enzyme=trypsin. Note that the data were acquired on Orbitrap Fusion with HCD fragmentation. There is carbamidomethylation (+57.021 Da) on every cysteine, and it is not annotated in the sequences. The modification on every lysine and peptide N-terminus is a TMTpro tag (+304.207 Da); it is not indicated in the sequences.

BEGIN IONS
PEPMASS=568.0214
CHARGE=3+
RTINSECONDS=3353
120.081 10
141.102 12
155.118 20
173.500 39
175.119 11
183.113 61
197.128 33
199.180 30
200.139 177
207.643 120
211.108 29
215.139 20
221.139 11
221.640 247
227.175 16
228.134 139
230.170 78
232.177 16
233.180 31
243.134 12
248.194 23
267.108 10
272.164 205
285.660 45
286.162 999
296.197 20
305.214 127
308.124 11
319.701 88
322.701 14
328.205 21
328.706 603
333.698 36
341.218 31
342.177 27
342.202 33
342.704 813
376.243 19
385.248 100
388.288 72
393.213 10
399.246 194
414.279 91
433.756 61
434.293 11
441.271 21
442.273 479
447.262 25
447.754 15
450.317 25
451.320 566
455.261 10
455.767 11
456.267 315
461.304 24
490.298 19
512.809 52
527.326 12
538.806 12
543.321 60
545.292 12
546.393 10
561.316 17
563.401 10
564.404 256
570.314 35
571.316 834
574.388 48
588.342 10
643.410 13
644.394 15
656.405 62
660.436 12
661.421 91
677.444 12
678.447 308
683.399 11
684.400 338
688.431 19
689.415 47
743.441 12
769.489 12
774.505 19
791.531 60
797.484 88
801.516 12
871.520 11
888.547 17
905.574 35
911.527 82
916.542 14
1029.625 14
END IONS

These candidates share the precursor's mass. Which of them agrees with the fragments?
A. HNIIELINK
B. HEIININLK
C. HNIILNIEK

Option: B; peptide: HEIININLK. Matches among the b and y ions: 8 for A, 16 for B and 3 for C.

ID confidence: confident
Annotated peaks: 199.180 = int(II-28) | 200.139 = int(IN-28) | 215.139 = int(EI-28) | 221.640 = b1(2+) | 227.175 = int(II) | 228.134 = int(IN) | 243.134 = int(EI) | 286.162 = b2(2+) | 305.214 = tag ion | 333.698 = b3-18(2+) | 341.218 = int(IIN) | 342.177 = int(NIN) | 342.704 = b3(2+) | 399.246 = b4(2+) | 414.279 = a1 | 434.293 = y1-17 | 442.273 = b1 | 447.262 = b5-18(2+) | 447.754 = b5-17(2+) | 451.320 = y1 | 455.261 = int(ININ) | 456.267 = b5(2+) | 512.809 = b6(2+) | 543.321 = a2 | 546.393 = y2-18 | 561.316 = b7-17(2+) | 564.404 = y2 | 571.316 = b2 | 656.405 = a3 | 660.436 = y3-18 | 661.421 = y3-17 | 678.447 = y3 | 684.400 = b3 | 769.489 = a4 | 774.505 = y4-17 | 791.531 = y4 | 797.484 = b4 | 888.547 = y5-17 | 905.574 = y5 | 911.527 = b5